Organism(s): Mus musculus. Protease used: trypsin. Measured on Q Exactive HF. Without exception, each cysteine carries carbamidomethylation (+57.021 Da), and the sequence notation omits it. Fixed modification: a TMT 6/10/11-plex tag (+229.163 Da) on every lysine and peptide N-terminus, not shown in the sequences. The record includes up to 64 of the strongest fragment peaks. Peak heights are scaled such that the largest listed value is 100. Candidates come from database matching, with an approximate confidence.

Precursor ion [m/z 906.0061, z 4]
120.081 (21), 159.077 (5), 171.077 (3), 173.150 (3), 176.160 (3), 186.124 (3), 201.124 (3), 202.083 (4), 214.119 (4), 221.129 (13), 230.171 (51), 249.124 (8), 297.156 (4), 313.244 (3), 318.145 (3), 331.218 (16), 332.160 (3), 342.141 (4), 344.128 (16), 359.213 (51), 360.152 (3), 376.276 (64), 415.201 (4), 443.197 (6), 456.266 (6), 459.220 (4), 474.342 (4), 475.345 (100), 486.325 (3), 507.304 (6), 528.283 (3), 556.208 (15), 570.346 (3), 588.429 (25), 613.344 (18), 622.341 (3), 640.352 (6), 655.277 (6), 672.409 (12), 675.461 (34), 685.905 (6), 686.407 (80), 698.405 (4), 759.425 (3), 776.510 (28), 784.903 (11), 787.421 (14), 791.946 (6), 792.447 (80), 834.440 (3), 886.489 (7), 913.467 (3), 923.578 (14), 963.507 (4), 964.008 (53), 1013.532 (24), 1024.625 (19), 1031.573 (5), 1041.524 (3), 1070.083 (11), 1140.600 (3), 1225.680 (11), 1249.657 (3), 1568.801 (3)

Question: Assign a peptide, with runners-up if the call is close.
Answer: EPPSFVQKPDPMDVLTGSNVTFTSIVK, secure

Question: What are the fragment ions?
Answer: 376.276 is y1, 475.345 is y2, 588.429 is y3, 675.461 is y4, 776.510 is y5, 923.578 is y6, 1024.625 is y7, 359.213 is b1, 456.266 is b2, 640.352 is b4, 787.421 is b5, 886.489 is b6, 686.407 is b8²⁺, 792.447 is b10²⁺, 964.008 is b13²⁺, 1013.532 is b14²⁺, 1070.083 is b15²⁺, 1249.657 is b19²⁺, 622.341 is b4-H2O, 1140.600 is b17-NH3²⁺, 331.218 is a1, 759.425 is a5, 159.077 is TG internal, 186.124 is NV-CO internal, 201.124 is VT internal, 202.083 is SN internal, 214.119 is NV internal, 221.129 is TF-CO internal, 249.124 is TF internal, 332.160 is PSF internal, 344.128 is DPM internal, 360.152 is TGSN internal, 443.197 is PMDV internal, 486.325 is QK internal, 528.283 is PPSFV internal, 556.208 is PDPMD internal, 570.346 is KPD internal, 655.277 is PDPMDV internal, 698.405 is QKPD internal, 120.081 is Imm-F, 230.171 is tag ion

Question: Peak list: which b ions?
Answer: b1, b2, b4, b5, b6, b8, b10, b13, b14, b15 and b19.

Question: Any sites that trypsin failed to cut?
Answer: None were missed.

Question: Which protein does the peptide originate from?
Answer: Titin (Ttn, A2ASS6), residues 8661 to 8687.